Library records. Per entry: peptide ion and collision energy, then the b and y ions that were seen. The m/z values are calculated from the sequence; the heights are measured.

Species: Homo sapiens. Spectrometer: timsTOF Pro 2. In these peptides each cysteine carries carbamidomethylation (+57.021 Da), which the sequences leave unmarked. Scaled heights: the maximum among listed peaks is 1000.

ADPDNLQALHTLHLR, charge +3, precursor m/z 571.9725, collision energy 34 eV
-----
mz 388.730 intensity 968 <y6(2+)>
mz 425.262 intensity 548 <y3>
mz 538.262 intensity 722 <b10(2+)>
mz 544.820 intensity 1000 <y9(2+)>
mz 601.362 intensity 540 <y10(2+)>
mz 639.394 intensity 698 <y5>
mz 658.383 intensity 960 <y11(2+)>
mz 715.897 intensity 913 <y12(2+)>
mz 754.337 intensity 310 <b7>
mz 764.423 intensity 683 <y13(2+)>
mz 770.399 intensity 397 <b14(2+)>
mz 776.453 intensity 238 <y6>
mz 889.537 intensity 540 <y7>
mz 960.574 intensity 317 <y8>
mz 1088.632 intensity 79 <y9>
-----

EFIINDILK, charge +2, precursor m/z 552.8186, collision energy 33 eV
-----
mz 260.197 intensity 971 <y2>
mz 390.202 intensity 447 <b3>
mz 602.351 intensity 1000 <y5>
mz 715.435 intensity 563 <y6>
mz 828.519 intensity 583 <y7>
-----

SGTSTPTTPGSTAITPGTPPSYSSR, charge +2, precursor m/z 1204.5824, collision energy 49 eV
-----
mz 434.188 intensity 866 <b5>
mz 632.289 intensity 505 <b7>
mz 696.331 intensity 546 <y6>
mz 733.336 intensity 855 <b8>
mz 793.384 intensity 670 <y7>
mz 830.389 intensity 557 <b9>
mz 894.432 intensity 773 <y8>
mz 1048.506 intensity 1000 <y10>
mz 1146.527 intensity 557 <b13>
mz 1149.553 intensity 835 <y11>
mz 1259.611 intensity 464 <b14>
mz 1262.638 intensity 649 <y12>
mz 1333.675 intensity 124 <y13>
mz 1360.659 intensity 536 <b15>
mz 1615.781 intensity 340 <b18>
mz 1675.829 intensity 701 <y17>
-----

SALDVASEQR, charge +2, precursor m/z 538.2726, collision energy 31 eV
-----
mz 387.187 intensity 464 <b4>
mz 519.252 intensity 1000 <y4>
mz 557.293 intensity 240 <b6>
mz 590.289 intensity 720 <y5>
mz 689.358 intensity 536 <y6>
mz 804.385 intensity 400 <y7>
mz 917.469 intensity 456 <y8>
mz 988.506 intensity 272 <y9>
-----

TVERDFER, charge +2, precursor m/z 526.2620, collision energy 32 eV
-----
mz 451.230 intensity 1000 <y3>
mz 566.257 intensity 814 <y4>
mz 601.294 intensity 512 <b5>
mz 722.358 intensity 732 <y5>
mz 748.362 intensity 500 <b6>
mz 851.401 intensity 628 <y6>
mz 877.405 intensity 686 <b7>
-----

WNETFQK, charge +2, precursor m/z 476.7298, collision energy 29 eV
-----
mz 275.171 intensity 811 <y2>
mz 422.240 intensity 220 <y3>
mz 430.172 intensity 538 <b3>
mz 523.287 intensity 636 <y4>
mz 652.330 intensity 651 <y5>
mz 678.288 intensity 508 <b5>
mz 766.373 intensity 1000 <y6>
mz 806.347 intensity 174 <b6>
-----

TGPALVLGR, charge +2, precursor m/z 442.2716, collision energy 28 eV
-----
mz 256.129 intensity 371 <b3>
mz 327.166 intensity 381 <b4>
mz 345.224 intensity 386 <y3>
mz 444.293 intensity 713 <y4>
mz 539.319 intensity 248 <b6>
mz 557.377 intensity 1000 <y5>
mz 628.414 intensity 653 <y6>
mz 725.467 intensity 505 <y7>
mz 782.488 intensity 322 <y8>
-----

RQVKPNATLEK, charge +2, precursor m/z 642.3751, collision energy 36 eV
-----
mz 276.155 intensity 1000 <y2>
mz 384.235 intensity 746 <b3>
mz 512.330 intensity 449 <b4>
mz 723.426 intensity 331 <b6>
mz 895.511 intensity 610 <b8>
mz 1008.595 intensity 288 <b9>
mz 1137.637 intensity 398 <b10>
-----

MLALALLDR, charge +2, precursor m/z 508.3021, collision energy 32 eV
-----
mz 245.132 intensity 490 <b2>
mz 316.169 intensity 376 <b3>
mz 403.230 intensity 262 <y3>
mz 500.290 intensity 338 <b5>
mz 516.314 intensity 319 <y4>
mz 587.351 intensity 714 <y5>
mz 700.435 intensity 1000 <y6>
mz 771.472 intensity 681 <y7>
mz 884.556 intensity 486 <y8>
-----

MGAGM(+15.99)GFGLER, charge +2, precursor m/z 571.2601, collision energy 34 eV
-----
mz 304.162 intensity 277 <y2>
mz 317.128 intensity 329 <b4>
mz 417.246 intensity 291 <y3>
mz 464.163 intensity 366 <b5>
mz 474.267 intensity 324 <y4>
mz 621.336 intensity 582 <y5>
mz 668.253 intensity 413 <b7>
mz 678.357 intensity 1000 <y6>
mz 825.392 intensity 113 <y7>
mz 882.414 intensity 202 <y8>
mz 953.451 intensity 460 <y9>
mz 967.401 intensity 178 <b10>
mz 1010.472 intensity 573 <y10>
-----

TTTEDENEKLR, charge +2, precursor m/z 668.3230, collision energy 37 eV
-----
mz 288.203 intensity 467 <y2>
mz 416.298 intensity 428 <y3>
mz 433.193 intensity 546 <b4>
mz 548.220 intensity 276 <b5>
mz 659.383 intensity 257 <y5>
mz 677.262 intensity 454 <b6>
mz 788.426 intensity 540 <y6>
mz 903.453 intensity 493 <y7>
mz 1032.496 intensity 204 <y8>
mz 1133.543 intensity 1000 <y9>
mz 1161.527 intensity 375 <b10>
-----